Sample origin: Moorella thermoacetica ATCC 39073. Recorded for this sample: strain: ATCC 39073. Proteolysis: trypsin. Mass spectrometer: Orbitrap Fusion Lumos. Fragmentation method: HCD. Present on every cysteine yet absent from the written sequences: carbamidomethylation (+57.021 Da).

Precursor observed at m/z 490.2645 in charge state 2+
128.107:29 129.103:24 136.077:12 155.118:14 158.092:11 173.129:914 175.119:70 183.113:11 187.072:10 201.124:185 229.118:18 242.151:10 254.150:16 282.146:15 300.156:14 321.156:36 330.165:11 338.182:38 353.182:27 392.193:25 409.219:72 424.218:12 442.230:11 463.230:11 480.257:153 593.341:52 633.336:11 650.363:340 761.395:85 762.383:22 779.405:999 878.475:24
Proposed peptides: {"TVEGLAAYR": "secure"}
Chemical formula: C43H70N12O14; Observed mass: 978.514 Da
Peak annotations:
136.077 imm. Y
158.092 y1-17
173.129 a2
175.119 y1
183.113 b2-18
187.072 int EG
201.124 b2
229.118 int VE
242.151 int GLA
282.146 int EGL-18
300.156 int EGL
321.156 y2-17
330.165 b3
338.182 y2
392.193 y3-17
409.219 y3
463.230 y4-17
480.257 y4
593.341 y5
633.336 y6-17
650.363 y6
761.395 y7-18
762.383 y7-17
779.405 y7
878.475 y8